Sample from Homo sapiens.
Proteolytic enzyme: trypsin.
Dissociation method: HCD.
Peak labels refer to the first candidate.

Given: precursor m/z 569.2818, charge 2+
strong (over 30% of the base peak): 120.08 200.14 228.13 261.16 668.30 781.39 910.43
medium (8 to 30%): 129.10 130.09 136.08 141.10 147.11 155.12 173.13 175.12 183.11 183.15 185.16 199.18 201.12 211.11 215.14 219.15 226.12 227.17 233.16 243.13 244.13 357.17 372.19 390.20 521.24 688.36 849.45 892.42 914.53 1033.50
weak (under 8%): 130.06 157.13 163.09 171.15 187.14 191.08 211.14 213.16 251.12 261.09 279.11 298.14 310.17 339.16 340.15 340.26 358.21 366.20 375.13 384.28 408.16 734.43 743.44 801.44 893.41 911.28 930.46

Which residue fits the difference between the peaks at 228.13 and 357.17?
It works out to 129.04, which fits glutamine (Q) with deamidation (residue mass 129.04).

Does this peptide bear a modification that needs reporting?
Yes. To be listed: deamidation on Q3.

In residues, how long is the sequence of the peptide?
Residues: 9.

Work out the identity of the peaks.
200.14 a2
120.08 imm F
261.16 y2
228.13 b2
910.43 y7
668.30 y5
781.39 y6
521.24 y4
243.13 LQ(+0.98) internal
129.10 y1-H2O
390.20 y3
357.17 b3
215.14 LQ(+0.98)-CO internal
372.19 y3-H2O
147.11 y1
211.11 b2-NH3
130.09 y1-NH3
892.42 y7-H2O
244.13 y2-NH3
893.41 y7-NH3
261.09 ME internal
340.15 b3-NH3
408.16 FME internal
251.12 FM-CO internal
279.11 FM internal
375.13 MEN internal
339.16 b3-H2O

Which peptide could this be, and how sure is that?
NLQ(+0.98)LFMENK
Est. probability: 0.99

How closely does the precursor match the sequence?
Calculation gives m/z 569.2841, hence an error of -4.0 ppm.

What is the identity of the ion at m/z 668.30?
m/z: 668.30 | Ion: y5 | Description: the last 5 residues (FMENK), charge 1+